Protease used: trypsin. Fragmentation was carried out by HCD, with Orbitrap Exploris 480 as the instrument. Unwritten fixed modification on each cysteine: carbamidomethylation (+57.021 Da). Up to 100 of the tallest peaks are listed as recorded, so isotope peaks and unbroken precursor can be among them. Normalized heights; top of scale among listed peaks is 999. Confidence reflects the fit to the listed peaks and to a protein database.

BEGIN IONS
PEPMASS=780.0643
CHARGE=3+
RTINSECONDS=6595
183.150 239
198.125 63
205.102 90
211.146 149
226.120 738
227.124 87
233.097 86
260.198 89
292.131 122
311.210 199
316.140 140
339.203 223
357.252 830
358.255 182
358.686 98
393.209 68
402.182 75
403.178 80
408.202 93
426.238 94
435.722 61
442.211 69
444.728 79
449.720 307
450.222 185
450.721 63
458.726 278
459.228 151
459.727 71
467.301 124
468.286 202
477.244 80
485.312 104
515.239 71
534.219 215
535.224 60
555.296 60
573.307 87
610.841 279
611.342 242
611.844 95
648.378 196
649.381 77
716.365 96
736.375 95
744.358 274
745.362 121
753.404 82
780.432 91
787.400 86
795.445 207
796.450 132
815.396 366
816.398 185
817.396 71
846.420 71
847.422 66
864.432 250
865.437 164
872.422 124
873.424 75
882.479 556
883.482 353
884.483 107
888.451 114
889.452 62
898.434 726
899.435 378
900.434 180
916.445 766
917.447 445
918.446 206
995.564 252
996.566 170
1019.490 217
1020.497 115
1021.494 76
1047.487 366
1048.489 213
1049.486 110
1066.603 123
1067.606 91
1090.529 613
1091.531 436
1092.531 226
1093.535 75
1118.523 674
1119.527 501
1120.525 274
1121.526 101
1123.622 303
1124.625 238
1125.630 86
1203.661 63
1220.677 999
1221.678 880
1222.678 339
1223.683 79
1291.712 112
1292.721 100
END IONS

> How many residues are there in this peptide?
The peptide is 21 residues long.

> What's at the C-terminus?
K, lysine.

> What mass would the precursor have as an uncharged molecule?
In daltons, 2337.171, from (m/z − 1.00728) × 3.

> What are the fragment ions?
int PI-CO = 183.150; int QP-CO = 198.125; int TM-CO = 205.102; int PI = 211.146; int QP = 226.120; int QP iso1 = 227.124; int TM = 233.097; y2 = 260.198; int YQ = 292.131; b5++ = 316.140; int QPL = 339.203; y3 = 357.252; y3 iso1 = 358.255; b3 = 403.178; b7++ = 408.202; int PGALS = 426.238; b8-H2O++ = 449.720; b8-H2O++ iso1 = 450.222; b8-H2O++ iso2 = 450.721; b8++ = 458.726; b8++ iso1 = 459.228; b8++ iso2 = 459.727; y4-H2O = 467.301; y4-NH3 = 468.286; y4 = 485.312; b9-H2O++ = 515.239; b4 = 534.219; b4 iso1 = 535.224; int PGALSF = 573.307; y11++ = 610.841; y11++ iso1 = 611.342; y11++ iso2 = 611.844; y5 = 648.378; y5 iso1 = 649.381; a6 = 716.365; b6 = 744.358; b6 iso1 = 745.362; y14-H2O++ = 753.404; a7 = 787.400; y6 = 795.445; y6 iso1 = 796.450; b7 = 815.396; b7 iso1 = 816.398; b7 iso2 = 817.396; y7 = 882.479; y7 iso1 = 883.482; y7 iso2 = 884.483; a8 = 888.451; a8 iso1 = 889.452; b8-H2O = 898.434; b8-H2O iso1 = 899.435; b8-H2O iso2 = 900.434; b8 = 916.445; b8 iso1 = 917.447; b8 iso2 = 918.446; y8 = 995.564; y8 iso1 = 996.566; a9 = 1019.490; a9 iso1 = 1020.497; a9 iso2 = 1021.494; b9 = 1047.487; b9 iso1 = 1048.489; b9 iso2 = 1049.486; y9 = 1066.603; y9 iso1 = 1067.606; a10 = 1090.529; a10 iso1 = 1091.531; a10 iso2 = 1092.531; a10 iso3 = 1093.535; b10 = 1118.523; b10 iso1 = 1119.527; b10 iso2 = 1120.525; b10 iso3 = 1121.526; y10 = 1123.622; y10 iso1 = 1124.625; y10 iso2 = 1125.630; y11 = 1220.677; y11 iso1 = 1221.678; y11 iso2 = 1222.678; y11 iso3 = 1223.683; y12 = 1291.712; y12 iso1 = 1292.721

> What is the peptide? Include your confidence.
MRDMPIATMAPGALSFYQPLK
Certainty: 99%

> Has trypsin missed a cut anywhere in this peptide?
Yes, 1; the enzyme did not cut after R2.

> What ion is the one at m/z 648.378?
m/z 648.378, ion y5, the last 5 residues (YQPLK), charge 1+.